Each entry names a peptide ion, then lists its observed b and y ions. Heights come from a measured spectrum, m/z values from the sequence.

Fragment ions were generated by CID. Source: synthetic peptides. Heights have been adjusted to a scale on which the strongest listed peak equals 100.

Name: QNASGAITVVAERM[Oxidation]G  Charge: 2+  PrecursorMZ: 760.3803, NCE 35
223.07;2 = y2
243.11;3 = b2
314.15;6 = b3
379.18;17 = y3
389.20;1 = y7^2
401.18;3 = b4
458.20;3 = b5
496.27;3 = y9^2
508.22;36 = y4
529.24;7 = b6
560.29;2 = y11^2
579.26;92 = y5
603.81;5 = y12^2
639.33;6 = y13^2
642.32;13 = b7
649.35;11 = b13^2
678.32;93 = y6
696.35;16 = y14^2
722.86;28 = b14^2
743.37;22 = b8
777.39;34 = y7
842.44;13 = b9
878.44;100 = y8
941.51;17 = b10
991.52;46 = y9
1012.54;8 = b11
1062.56;12 = y10
1119.58;22 = y11
1141.58;8 = b12
1206.61;21 = y12
1277.65;14 = y13
1297.69;6 = b13
1391.69;1 = y14

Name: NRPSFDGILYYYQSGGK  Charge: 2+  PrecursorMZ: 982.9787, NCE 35
348.19;10 = y4
368.20;1 = b3
444.22;1 = b8^2
455.24;2 = b4
476.25;4 = y5
483.22;1 = y8^2
500.76;1 = b9^2
582.30;1 = b10^2
596.31;1 = y10^2
602.30;3 = b5
639.31;25 = y6
663.83;3 = b11^2
682.33;1 = y12^2
717.33;100 = b6
745.36;2 = b12^2
755.86;1 = y13^2
774.35;3 = b7
799.38;1 = y14^2
802.37;34 = y7
809.39;2 = b13^2
847.91;3 = y15^2
852.90;2 = b14^2
881.42;2 = b15^2
887.44;21 = b8
909.93;5 = b16^2
925.96;5 = y16^2
965.44;50 = y8
1000.52;27 = b9
1078.52;22 = y9
1163.58;43 = b10
1191.60;3 = y10
1248.63;98 = y11
1326.65;37 = b11
1363.65;6 = y12
1489.71;22 = b12
1510.72;2 = y13
1597.75;1 = y14
1617.77;21 = b13
1694.81;19 = y15
1704.80;7 = b14
1761.82;6 = b15
1818.84;7 = b16

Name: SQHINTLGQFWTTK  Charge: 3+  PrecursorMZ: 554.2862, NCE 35
175.11;1 = y3^2
177.08;1 = b3^2
216.10;1 = b2
248.16;3 = y2
268.15;1 = y4^2
290.65;1 = b5^2
341.68;9 = y5^2
349.21;11 = y3
353.16;2 = b3
397.71;34 = b7^2
405.71;10 = y6^2
426.22;13 = b8^2
434.22;20 = y7^2
466.24;3 = b4
490.25;30 = b9^2
490.76;30 = y8^2
535.29;25 = y4
541.29;5 = y9^2
563.79;13 = b10^2
580.28;6 = b5
598.31;2 = y10^2
656.83;14 = b11^2
681.33;16 = b6
682.36;48 = y5
707.35;8 = b12^2
723.38;2 = y12^2
757.87;9 = b13^2
787.41;1 = y13^2
794.42;21 = b7
810.41;14 = y6
851.44;9 = b8
867.44;100 = y7
979.50;3 = b9
980.52;3 = y8
1081.57;1 = y9
1126.56;1 = b10

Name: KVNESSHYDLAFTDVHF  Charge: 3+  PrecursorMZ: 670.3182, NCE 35
228.17;1 = b2
236.13;1 = b4^2
259.12;1 = y4^2
303.15;14 = y2
323.16;1 = b6^2
342.21;1 = b3
383.18;4 = y6^2
391.69;10 = b7^2
402.21;31 = y3
471.26;2 = b4
473.22;7 = b8^2
475.24;1 = y8^2
517.24;5 = y4
530.74;65 = b9^2
532.76;1 = y9^2
558.29;1 = b5
587.28;48 = b10^2
614.29;10 = y10^2
618.29;17 = y5
622.80;79 = b11^2
645.32;3 = b6
682.82;5 = y11^2
696.33;24 = b12^2
726.33;1 = y12^2
746.86;14 = b13^2
765.36;46 = y6
769.85;5 = y13^2
782.38;17 = b7
804.37;100 = b14^2
834.37;2 = y14^2
836.39;32 = y7
853.90;34 = b15^2
891.39;20 = y15^2
922.43;4 = b16^2
940.93;29 = y16^2
945.44;2 = b8
949.48;13 = y8
1060.47;3 = b9
1064.50;15 = y9
1173.55;2 = b10
1227.57;6 = y10
1244.59;2 = b11
1364.63;1 = y11
1391.66;1 = b12
1451.66;1 = y12
1538.69;1 = y13
1607.73;1 = b14

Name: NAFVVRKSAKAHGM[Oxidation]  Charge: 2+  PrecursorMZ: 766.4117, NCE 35
333.16;8 = b3
360.13;10 = y3
408.25;1 = b7^2
431.17;6 = y4
432.22;5 = b4
487.28;1 = b9^2
531.29;1 = b5
551.33;1 = b10^2
559.27;7 = y5
600.34;2 = y11^2
630.30;7 = y6
655.38;100 = b12^2
673.87;8 = y12^2
683.89;42 = b13^2
687.39;9 = b6
709.39;9 = y13^2
717.33;21 = y7
815.49;12 = b7
845.43;4 = y8
902.52;7 = b8
973.56;7 = b9
1001.53;4 = y9
1100.60;8 = y10
1101.65;31 = b10
1172.69;30 = b11
1199.67;2 = y11

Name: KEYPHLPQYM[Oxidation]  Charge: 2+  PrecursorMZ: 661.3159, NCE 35
258.14;2 = b2
328.16;1 = b5^2
329.12;13 = y2
421.21;11 = b3
433.23;1 = b7^2
451.22;1 = y7^2
457.18;2 = y3
497.26;3 = b8^2
518.26;1 = b4
554.23;100 = y4
578.79;19 = b9^2
597.27;13 = y9^2
655.32;3 = b5
667.31;5 = y5
768.40;99 = b6
804.37;3 = y6
865.46;3 = b7
901.42;26 = y7
993.52;11 = b8
1064.49;7 = y8
1156.58;9 = b9
1193.53;13 = y9

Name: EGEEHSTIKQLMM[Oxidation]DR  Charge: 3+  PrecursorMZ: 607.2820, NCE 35
175.12;17 = y1
187.07;3 = b2
219.09;6 = y3^2
284.61;15 = y4^2
290.15;13 = y2
316.11;9 = b3
335.13;7 = b6^2
341.16;11 = y5^2
405.19;28 = y6^2
437.18;10 = y3
442.19;14 = b8^2
445.16;17 = b4
469.23;58 = y7^2
506.24;22 = b9^2
568.22;77 = y4
570.27;29 = b10^2
582.22;28 = b5
619.82;100 = y10^2
626.81;10 = b11^2
669.25;12 = b6
681.31;72 = y5
688.34;67 = y11^2
692.33;6 = b12^2
752.87;41 = y12^2
770.30;10 = b7
809.36;75 = y6
817.39;25 = y13^2
823.36;87 = b14^2
883.38;20 = b8
937.46;8 = y7
1011.47;10 = b9
1050.54;3 = y8
1151.59;1 = y9
1238.62;2 = y10

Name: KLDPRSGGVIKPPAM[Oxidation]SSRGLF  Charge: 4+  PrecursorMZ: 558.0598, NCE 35
166.09;1 = y1
179.11;1 = b3^2
204.13;1 = b5^3
233.14;1 = b6^3
242.19;1 = b2
252.15;1 = b7^3
271.15;1 = b8^3
279.17;1 = y2
304.18;1 = b9^3
305.69;1 = b5^2
333.68;1 = y6^2
336.19;1 = y3
341.87;1 = b10^3
349.20;1 = b6^2
357.21;37 = b3
377.71;1 = b7^2
384.57;1 = b11^3
406.22;1 = b8^2
407.20;1 = y7^2
416.92;1 = b12^3
440.58;1 = y12^3
442.72;1 = y8^2
449.27;1 = b13^3
454.27;1 = b4
472.95;1 = b14^3
491.24;1 = y9^2
492.29;1 = y4
492.61;1 = y14^3
511.61;1 = y15^3
512.30;1 = b10^2
539.77;6 = y10^2
540.62;7 = y16^3
550.97;1 = b16^3
576.35;1 = b11^2
579.32;1 = y5
579.98;1 = b17^3
592.66;1 = y17^3
603.82;12 = y11^2
610.37;1 = b5
624.87;100 = b12^2
625.01;100 = y18^3
632.02;1 = b18^3
660.36;1 = y12^2
663.35;6 = y19^3
666.36;1 = y6
673.40;1 = b13^2
709.89;1 = y13^2
738.41;1 = y14^2
754.42;1 = b7
766.92;1 = y15^2
782.44;1 = b15^2
810.43;1 = y16^2
811.44;1 = b8
813.39;1 = y7
825.95;1 = b16^2
869.47;1 = b17^2
884.43;1 = y8
888.48;1 = y17^2
910.51;1 = b9
937.01;1 = y18^2
947.52;1 = b18^2
981.48;1 = y9
1023.59;1 = b10
1051.06;1 = y20^2
1078.54;1 = y10
1206.63;1 = y11

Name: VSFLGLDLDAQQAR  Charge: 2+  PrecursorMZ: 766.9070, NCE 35
246.16;7 = y2
334.18;9 = b3
374.21;16 = y3
401.21;1 = y7^2
447.26;11 = b4
458.73;3 = y8^2
502.27;31 = y4
504.28;9 = b5
515.27;1 = y9^2
543.78;1 = y10^2
573.31;39 = y5
600.32;22 = y11^2
617.37;24 = b6
673.86;44 = y12^2
688.34;71 = y6
732.39;27 = b7
801.42;44 = y7
845.48;21 = b8
916.45;100 = y8
960.50;25 = b9
1029.53;33 = y9
1031.54;16 = b10
1086.55;99 = y10
1159.60;16 = b11
1199.64;12 = y11
1287.66;17 = b12
1346.71;2 = y12
1358.70;15 = b13
1433.74;1 = y13